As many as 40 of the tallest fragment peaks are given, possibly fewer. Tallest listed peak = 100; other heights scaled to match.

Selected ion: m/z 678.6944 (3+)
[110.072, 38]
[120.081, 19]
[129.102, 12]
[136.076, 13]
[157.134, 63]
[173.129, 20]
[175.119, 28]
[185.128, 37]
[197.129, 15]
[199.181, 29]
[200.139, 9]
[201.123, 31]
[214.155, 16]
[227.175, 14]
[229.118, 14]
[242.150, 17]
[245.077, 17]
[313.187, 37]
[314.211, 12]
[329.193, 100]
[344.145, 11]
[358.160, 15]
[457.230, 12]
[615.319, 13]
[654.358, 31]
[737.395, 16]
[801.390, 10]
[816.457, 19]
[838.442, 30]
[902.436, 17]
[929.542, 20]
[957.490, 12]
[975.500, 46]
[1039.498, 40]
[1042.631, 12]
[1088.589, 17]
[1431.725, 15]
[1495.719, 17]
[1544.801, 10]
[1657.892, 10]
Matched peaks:
175.119  y1 +R
329.193  y3 +GP
654.358  y6 +PID
801.390  y7 +M(+15.99)
902.436  y8 +T
1039.498  y9 +H
1495.719  y13
185.128  b2 +AL
313.187  b3 +Q
737.395  y7-CH4SO
838.442  y8-CH4SO
975.500  y9-CH4SO
1088.589  y10-CH4SO
1431.725  y13-CH4SO
1544.801  y14-CH4SO
1657.892  y15-CH4SO
157.134  a2
199.181  internal LL-CO
201.123  internal LD-CO
214.155  internal LQ-CO
227.175  internal LL
229.118  internal LD
242.150  internal LQ
245.077  internal DE
344.145  internal DEV
358.160  internal LDE
457.230  internal LDEV
110.072  imm. H
Best hit: ALQLLDEVLHTM(+15.99)PIDGPR
Confidence: very strong
Lower-ranked matches: -
Chemical formula: C89H148N24O28S
Calculated monoisotopic mass: 2033.0616 Da
Error: -0.1 ppm
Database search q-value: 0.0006
Order not shown by the fragments: A1-L2, D6-L9, P13-D15, G16-P17

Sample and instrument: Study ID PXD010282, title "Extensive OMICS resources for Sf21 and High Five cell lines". Organisms in this study: Spodoptera frugiperda and Trichoplusia ni. Cell pellets lysed by sonication in RapiGest, reduced/alkylated, TCA precipitated, LysC/trypsin digested, HLB desalted, offline high-pH RP fractionation into 10 pooled fractions; nanoLC-MS/MS DDA HCD on Orbitrap Fusion Lumos. Sample conditions: strain: Sf21; material: cells; extract: tryptic peptides, high pH reversed-phase prefractionated; method: MaxQuant Andromeda peak list, HCD FTMS. The proteins had been digested by trypsin. Note that fragments of known charge are reported as if singly charged.